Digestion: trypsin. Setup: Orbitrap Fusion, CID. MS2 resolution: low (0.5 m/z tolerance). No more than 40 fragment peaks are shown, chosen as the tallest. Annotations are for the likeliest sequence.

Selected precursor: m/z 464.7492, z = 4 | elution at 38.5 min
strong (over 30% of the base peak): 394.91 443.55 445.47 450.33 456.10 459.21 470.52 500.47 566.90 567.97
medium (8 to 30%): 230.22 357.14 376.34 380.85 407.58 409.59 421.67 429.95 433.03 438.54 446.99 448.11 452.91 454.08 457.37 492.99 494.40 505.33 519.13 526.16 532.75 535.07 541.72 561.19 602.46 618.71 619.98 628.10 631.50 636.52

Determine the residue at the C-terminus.
Lysine, K.

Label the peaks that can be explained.
mz,ion
376.34,y1
394.91,b5(2+)
459.21,b6(2+)
470.52,y5(2+)
505.33,y2
532.75,b7(2+)
535.07,y6(2+)
602.46,b3
628.10,y8(2+)
636.52,y3

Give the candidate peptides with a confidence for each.
[TMT6plex]-RESGEEFRMEK[TMT6plex] (very strong)

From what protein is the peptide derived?
Alpha-2-macroglobulin receptor-associated protein (LRPAP1, P30533), residues 48 to 58.

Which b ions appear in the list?
b3, b5, b6 and b7.